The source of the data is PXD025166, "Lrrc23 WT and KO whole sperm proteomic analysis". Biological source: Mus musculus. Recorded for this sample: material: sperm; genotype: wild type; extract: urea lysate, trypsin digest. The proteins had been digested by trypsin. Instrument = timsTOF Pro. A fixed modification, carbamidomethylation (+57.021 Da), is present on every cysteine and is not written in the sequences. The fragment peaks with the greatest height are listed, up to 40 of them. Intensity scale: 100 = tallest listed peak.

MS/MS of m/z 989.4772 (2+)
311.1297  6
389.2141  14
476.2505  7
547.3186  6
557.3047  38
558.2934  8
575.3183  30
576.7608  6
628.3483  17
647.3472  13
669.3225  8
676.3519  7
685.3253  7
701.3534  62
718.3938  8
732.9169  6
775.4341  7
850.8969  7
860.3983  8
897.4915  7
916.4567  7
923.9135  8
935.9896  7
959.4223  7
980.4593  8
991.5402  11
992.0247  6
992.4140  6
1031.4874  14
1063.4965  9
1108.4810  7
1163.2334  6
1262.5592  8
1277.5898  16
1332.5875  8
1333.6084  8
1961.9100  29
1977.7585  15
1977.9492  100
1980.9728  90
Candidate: FLQSVAATEDSQPSDNLR
How sure: highly likely
PTMs: none
Calculated mass: 1976.9439 Da
Precursor error: -2.1 ppm
Explained intensity: 53%
Backbone bonds with an ion: 7 of 17
Source protein: Maestro heat-like repeat family member 4 (Mroh4, A0A5F8MPT5)
Position in protein: 85-102
Order not shown by the fragments: F1-Q3, A7-E9, S11-Q12, P13-R18
Assignments: 1977.9492 (precursor), 701.3534 (y(6)), 557.3047 (b(5)-H2O), 575.3183 (b(5)), 628.3483 (b(6)-H2O), 1277.5898 (b(12)), 389.2141 (b(3)), 1031.4874 (y(9)), 980.4593 (precursor-H2O²⁺), 558.2934 (b(5)-NH3), 1332.5875 (y(12)), 916.4567 (y(8)), 476.2505 (b(4)), 850.8969 (y(16)-NH3²⁺), 547.3186 (a(5))